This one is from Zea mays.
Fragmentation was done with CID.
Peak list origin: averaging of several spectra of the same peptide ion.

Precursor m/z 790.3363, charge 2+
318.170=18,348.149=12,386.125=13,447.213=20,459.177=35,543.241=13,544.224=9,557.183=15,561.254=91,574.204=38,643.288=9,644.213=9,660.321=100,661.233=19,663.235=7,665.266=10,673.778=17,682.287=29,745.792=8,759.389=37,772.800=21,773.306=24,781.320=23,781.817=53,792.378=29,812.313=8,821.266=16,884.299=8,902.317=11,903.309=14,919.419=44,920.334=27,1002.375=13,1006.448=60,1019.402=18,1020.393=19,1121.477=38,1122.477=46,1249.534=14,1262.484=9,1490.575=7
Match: TDNQDSC(+57.02)VVNEGNK (0.99)
Mods: carbamidomethylation on C7; Formula: C60H98N20O28S; Monoisotopic mass: 1578.6580 Da; Cleavages seen: 10 of 13
Fragment ions: y3 at 318.170; y4 at 447.213; b4 at 459.177; y5-H2O at 543.241; y5-NH3 at 544.224; b5-NH3 at 557.183; y5 at 561.254; b5 at 574.204; y6-NH3 at 643.288; b6-NH3 at 644.213; y6 at 660.321; b6 at 661.233; y12-NH3^2 at 673.778; y12^2 at 682.287; y7 at 759.389; parent-H2O^2 at 781.320; parent-NH3^2 at 781.817; b7 at 821.266; b8-H2O at 902.317; b8-NH3 at 903.309; y8 at 919.419; b8 at 920.334; b9-NH3 at 1002.375; y9 at 1006.448; b9 at 1019.402; b9+i at 1020.393; y10 at 1121.477; y10+i at 1122.477; y11 at 1249.534; b11 at 1262.484